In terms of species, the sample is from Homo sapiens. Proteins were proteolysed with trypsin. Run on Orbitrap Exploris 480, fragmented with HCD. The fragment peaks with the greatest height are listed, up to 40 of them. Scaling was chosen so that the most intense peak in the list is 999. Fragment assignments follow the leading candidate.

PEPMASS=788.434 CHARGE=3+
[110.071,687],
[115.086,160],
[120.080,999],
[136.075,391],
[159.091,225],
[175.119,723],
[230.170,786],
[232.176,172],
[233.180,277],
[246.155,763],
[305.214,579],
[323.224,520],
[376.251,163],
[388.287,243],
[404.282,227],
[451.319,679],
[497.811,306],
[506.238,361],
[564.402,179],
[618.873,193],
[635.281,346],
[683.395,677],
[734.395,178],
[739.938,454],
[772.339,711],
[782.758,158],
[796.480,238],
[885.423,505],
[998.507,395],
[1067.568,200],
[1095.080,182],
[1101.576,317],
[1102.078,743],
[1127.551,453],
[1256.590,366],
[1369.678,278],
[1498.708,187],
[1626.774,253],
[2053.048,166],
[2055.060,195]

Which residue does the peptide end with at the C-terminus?
Arginine, i.e. R.

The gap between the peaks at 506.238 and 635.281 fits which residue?
Gap: 129.043 | Match: glutamate (E) | Residue mass: 129.043

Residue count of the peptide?
Residue count: 14.

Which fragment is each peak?
y1+ +R = 175.119, y2+ +A = 246.155, y4+ +ME = 506.238, y5+ +E = 635.281, y6+ +H = 772.339, y7+ +L = 885.423, y8+ +I = 998.507, y9+ +E = 1127.551, y10+ +E = 1256.590, y11+ +L = 1369.678, y12+ +E = 1498.708, y13+ +Q = 1626.774, b3++ +(tmtpro)-K(tmtpro)QE = 497.811, b5++ +LE = 618.873, b6++ +E = 683.395, b7++ +I = 739.938, b8++ +L = 796.480, b13++ = 1095.080, parent-NH3+++ = 782.758, H immonium = 110.071, tag ion = 305.214

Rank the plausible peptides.
1. (tmtpro)-K(tmtpro)QELEEILHEMEAR	near certain

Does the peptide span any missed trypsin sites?
Uncut after K1; total 1.